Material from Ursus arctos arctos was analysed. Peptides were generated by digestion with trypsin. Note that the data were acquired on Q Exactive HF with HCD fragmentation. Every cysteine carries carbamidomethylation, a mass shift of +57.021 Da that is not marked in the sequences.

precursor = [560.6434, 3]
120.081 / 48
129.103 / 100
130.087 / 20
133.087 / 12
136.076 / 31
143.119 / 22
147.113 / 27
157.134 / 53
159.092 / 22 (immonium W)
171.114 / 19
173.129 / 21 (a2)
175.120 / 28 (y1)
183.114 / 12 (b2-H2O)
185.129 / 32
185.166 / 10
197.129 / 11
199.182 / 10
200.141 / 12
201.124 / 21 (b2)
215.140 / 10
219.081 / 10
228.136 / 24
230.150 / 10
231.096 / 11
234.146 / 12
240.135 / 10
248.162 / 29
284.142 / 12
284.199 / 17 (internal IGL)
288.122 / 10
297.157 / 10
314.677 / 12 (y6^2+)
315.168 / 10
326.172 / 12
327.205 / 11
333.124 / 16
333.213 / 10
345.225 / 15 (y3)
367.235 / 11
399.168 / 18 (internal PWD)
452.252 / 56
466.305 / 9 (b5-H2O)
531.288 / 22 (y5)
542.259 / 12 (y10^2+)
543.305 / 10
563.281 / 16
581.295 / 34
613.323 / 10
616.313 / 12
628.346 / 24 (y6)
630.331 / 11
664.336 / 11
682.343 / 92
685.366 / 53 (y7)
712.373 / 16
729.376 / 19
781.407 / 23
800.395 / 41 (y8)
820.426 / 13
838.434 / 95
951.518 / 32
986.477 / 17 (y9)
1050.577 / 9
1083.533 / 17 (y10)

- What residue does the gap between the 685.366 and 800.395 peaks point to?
  A residue mass of 115.027, that of aspartate (D), matches the observed gap of 115.029.

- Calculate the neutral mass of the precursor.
  The calculation (m/z − 1.00728) × 3 returns 1678.908 Da.

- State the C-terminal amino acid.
  Residue: arginine (R).

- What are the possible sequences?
  VTIGLLPWDGPGEGLR [99%]

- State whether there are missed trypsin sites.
  None present.

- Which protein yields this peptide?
  Inter-alpha-trypsin inhibitor heavy chain 4 (ITIH4, A0A452RB11, Ursus americanus), residues 857 to 872; the same sequence is also encoded elsewhere (other genes: 1).

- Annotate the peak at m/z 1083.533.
  Peak m/z 1083.533 -> y10: the last 10 residues (PWDGPGEGLR), charge 1+.